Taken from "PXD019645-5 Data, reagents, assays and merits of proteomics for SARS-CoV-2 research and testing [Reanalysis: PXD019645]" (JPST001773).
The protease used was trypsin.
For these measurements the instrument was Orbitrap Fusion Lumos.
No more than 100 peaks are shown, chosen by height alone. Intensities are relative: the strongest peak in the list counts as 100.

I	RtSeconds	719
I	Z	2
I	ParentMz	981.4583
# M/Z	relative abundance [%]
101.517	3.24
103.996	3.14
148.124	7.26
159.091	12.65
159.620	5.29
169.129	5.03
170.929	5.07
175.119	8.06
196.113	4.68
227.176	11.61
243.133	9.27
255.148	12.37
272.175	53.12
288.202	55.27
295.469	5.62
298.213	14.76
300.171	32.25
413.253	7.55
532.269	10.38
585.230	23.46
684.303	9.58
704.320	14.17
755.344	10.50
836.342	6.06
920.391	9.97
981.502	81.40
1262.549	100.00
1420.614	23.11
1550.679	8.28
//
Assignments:
175.119  y1+ +R
288.202  y2+ +L
532.269  y4+ +ED
704.320  y6+ +GD
920.391  y8+ +SE
1262.549  y12+
1420.614  y14+ +GT
300.171  b2+ +WL
413.253  b3+ +L
272.175  a2+
227.176  internal-LL
243.133  internal-LE
159.091  imm. W
Proposed sequence: WLLEGTPSSASEGDEDLR
ID confidence: 0.50
Not ruled out: WLLEGTPSSASEGDEDIR (confidence 0.50)
Mass alone cannot separate the I and L versions.
Measured neutral mass: 1960.902 Da